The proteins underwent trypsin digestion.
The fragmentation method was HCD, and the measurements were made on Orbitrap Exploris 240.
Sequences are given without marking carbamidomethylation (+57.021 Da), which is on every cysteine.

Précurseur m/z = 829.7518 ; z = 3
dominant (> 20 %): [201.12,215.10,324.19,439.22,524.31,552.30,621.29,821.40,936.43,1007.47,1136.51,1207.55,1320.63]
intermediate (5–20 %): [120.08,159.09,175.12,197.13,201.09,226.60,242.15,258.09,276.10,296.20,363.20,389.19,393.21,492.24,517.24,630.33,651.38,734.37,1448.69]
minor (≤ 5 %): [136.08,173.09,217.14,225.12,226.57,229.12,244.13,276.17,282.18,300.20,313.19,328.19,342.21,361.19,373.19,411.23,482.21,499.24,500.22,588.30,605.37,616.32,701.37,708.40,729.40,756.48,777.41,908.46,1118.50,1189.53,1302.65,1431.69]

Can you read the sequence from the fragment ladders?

With a charge of 3+, the precursor at m/z 829.7518 amounts to 2486.234 Da as a neutral molecule.

y series, read from the C-terminus, beginning at water plus a proton (19.018):
y1 175.12: +156.10 = R
y2 276.17: +101.05 = T
y3 363.20: +87.03 = S
y4 492.24: +129.04 = E
y5 621.29: +129.05 = E
y6 734.37: +113.08 = L/I
y7 821.40: +87.03 = S
y8 936.43: +115.03 = D
y9 1007.47: +71.04 = A
y10 1136.51: +129.04 = E
y11 1207.55: +71.04 = A
y12 1320.63: +113.08 = L/I
y13 1448.69: +128.06 = Q
Spacing between the final y ion and MH+: 1038.55 = residues left unassigned

b ions in order from the N-terminus, measured from a proton (1.007):
b 225.12: +224.11 = residues left unassigned
b 324.19: +99.07 = V
b 439.22: +115.03 = D
b 552.30: +113.08 = L/I
b 651.38: +99.08 = V
b 708.40: +57.02 = G

Between the cleavages of b 708.40 and y 1448.69, by the precursor mass: 331.16 = residues left unassigned

These steps get as far as <gap 224.11>VDLVG<gap 331.16>QLAEADSLEESTR, leaving the gaps open. Mass does not tell L from I, so L stands for either.

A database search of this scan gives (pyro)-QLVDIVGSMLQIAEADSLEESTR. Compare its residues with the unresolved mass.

224.11 Da is (pyro)-QL, whose residues add up to 224.116.
331.16 Da is SML, whose residues add up to 331.157.
Total: 2486.221 Da calculated, 2486.234 Da from the precursor.

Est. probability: 99%
Annotated peaks: 173.09: int AE-CO, 175.12: y1, 197.13: a2, 201.09: int AE, 201.12: int SL, 215.10: int VD, 225.12: b2, 229.12: int DI, 242.15: int LQ, 244.13: int VGS, 258.09: int GSM-H2O, 276.10: int GSM, 276.17: y2, 296.20: a3, 313.19: int QIA, 324.19: b3, 363.20: y3, 373.19: int MLQ, 389.19: int GSML, 411.23: a4, 439.22: b4, 492.24: y4, 524.31: a5, 552.30: b5, 621.29: y5, 651.38: b6, 708.40: b7, 734.37: y6, 777.41: b8-H2O, 821.40: y7, 908.46: b9-H2O, 936.43: y8, 1007.47: y9, 1118.50: y10-H2O, 1136.51: y10, 1189.53: y11-H2O, 1207.55: y11, 1320.63: y12, 1448.69: y13